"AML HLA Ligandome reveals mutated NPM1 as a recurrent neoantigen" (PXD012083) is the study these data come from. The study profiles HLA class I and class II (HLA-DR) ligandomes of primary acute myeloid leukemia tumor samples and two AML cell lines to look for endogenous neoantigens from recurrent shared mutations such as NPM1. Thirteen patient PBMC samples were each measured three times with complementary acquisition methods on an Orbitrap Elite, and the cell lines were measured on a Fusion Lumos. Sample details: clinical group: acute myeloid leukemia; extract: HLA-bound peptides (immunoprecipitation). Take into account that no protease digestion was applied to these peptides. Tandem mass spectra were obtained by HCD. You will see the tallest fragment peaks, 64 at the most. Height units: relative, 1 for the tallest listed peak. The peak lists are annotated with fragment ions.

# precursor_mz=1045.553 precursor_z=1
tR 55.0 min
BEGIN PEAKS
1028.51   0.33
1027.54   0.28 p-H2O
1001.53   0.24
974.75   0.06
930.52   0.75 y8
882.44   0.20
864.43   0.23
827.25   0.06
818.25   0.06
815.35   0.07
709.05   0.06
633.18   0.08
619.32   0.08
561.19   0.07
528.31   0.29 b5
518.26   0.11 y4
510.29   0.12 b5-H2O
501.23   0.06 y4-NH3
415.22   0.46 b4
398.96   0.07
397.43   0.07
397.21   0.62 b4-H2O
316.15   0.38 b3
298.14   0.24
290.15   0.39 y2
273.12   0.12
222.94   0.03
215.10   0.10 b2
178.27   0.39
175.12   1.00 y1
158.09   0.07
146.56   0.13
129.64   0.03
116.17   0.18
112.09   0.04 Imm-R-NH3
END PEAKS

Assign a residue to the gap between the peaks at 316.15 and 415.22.
For a gap of 99.07, the match is valine (V), with residue mass 99.07.

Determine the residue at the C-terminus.
R, arginine.

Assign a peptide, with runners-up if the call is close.
DVTVIVEDR [confident]

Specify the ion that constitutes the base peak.
Peak at m/z 175.12, assigned y1: the last residue (R), charge 1+.

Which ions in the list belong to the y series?
y1, y2, y4 and y8.

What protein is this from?
Transcriptional regulator Kaiso (ZBTB33, Q86T24), residues 33 to 41.

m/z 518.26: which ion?
The peak at m/z 518.26 belongs to y4, i.e. the last 4 residues (VEDR), charge 1+.